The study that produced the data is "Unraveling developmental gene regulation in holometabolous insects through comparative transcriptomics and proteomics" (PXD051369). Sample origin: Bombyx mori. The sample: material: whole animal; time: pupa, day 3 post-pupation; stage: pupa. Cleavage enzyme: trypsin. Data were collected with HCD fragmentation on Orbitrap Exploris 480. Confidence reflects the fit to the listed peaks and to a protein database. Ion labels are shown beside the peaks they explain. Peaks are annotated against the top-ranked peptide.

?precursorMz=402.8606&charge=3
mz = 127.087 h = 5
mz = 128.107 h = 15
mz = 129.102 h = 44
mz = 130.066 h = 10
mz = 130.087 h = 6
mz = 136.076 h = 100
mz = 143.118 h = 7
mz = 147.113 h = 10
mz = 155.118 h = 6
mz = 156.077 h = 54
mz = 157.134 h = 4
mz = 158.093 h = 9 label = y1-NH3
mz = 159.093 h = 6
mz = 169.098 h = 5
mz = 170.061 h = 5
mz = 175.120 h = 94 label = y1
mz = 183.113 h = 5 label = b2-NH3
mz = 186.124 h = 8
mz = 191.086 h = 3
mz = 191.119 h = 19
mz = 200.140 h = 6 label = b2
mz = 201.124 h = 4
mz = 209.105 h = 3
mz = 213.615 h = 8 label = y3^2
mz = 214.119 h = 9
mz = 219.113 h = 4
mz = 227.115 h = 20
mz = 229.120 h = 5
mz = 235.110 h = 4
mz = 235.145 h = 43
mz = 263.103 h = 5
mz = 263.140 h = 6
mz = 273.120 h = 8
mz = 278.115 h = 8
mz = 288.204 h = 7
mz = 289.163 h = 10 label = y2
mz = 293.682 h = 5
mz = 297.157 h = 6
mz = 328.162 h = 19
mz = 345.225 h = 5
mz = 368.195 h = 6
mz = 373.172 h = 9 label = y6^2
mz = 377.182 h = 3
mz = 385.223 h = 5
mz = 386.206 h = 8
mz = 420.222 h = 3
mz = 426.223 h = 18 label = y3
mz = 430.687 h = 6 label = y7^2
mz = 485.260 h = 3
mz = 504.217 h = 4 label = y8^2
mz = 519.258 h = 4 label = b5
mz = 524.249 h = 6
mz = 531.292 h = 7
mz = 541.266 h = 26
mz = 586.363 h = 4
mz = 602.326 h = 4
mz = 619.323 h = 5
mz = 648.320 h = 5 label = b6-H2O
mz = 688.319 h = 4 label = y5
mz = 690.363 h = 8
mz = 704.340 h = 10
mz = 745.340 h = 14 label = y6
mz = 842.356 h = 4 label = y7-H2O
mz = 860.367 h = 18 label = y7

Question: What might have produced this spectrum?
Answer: KAFDGFDHNR [99%]

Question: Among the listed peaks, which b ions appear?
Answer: b2 and b5.